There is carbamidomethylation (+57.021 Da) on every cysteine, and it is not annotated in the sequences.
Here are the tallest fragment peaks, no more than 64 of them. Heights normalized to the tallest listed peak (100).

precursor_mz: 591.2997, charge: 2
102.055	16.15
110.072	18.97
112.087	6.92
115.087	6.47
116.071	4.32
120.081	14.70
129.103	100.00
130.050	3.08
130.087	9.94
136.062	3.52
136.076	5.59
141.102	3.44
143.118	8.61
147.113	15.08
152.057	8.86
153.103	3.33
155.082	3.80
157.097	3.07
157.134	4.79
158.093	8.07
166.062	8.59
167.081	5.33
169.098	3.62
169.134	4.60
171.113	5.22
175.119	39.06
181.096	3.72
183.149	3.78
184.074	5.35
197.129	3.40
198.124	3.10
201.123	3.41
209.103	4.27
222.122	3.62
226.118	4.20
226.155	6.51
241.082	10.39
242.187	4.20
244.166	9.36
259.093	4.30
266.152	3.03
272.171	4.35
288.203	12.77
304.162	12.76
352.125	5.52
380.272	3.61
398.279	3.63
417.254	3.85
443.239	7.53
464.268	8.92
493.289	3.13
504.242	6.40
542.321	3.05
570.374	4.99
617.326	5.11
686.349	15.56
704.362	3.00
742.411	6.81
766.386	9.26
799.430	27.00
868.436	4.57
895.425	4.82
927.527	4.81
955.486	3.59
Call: GVKLS[+79.9663]IAEER
How sure: 99%
Modifications: phosphorylation on S5 | Formula: C47H85N14O19P | Precursor mass error: -0.4 ppm | Backbone bonds with an ion: 6 of 9 | Precursor neutral mass: 1180.585 Da
What each peak is:
a2 129.10
y1 175.12
y7-H3PO4 799.43
imm E 102.06
y6-H3PO4 686.35
y2 304.16
internal EE-H2O 241.08
y8-H3PO4^2+ 464.27
y1-NH3 158.09
imm R-NH3 112.09
y4 504.24
internal S[+79.9663]IA 352.13
y5 617.33
y8-H3PO4 927.53
internal EE 259.09
internal KL 242.19
b4 398.28
b2 157.10

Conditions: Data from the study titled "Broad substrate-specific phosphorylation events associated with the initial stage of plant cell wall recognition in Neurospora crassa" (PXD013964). In terms of species, the sample is from Neurospora crassa. The sample: strain: FGSC 2489; genotype: wild type; medium: Vogel's salts, pre-grown on 2% sucrose; treatment: D-xylose; dose: 2 mM; time: 2 minute; extract: IMAC phosphopeptide enrichment. MS/MS acquired on Q Exactive.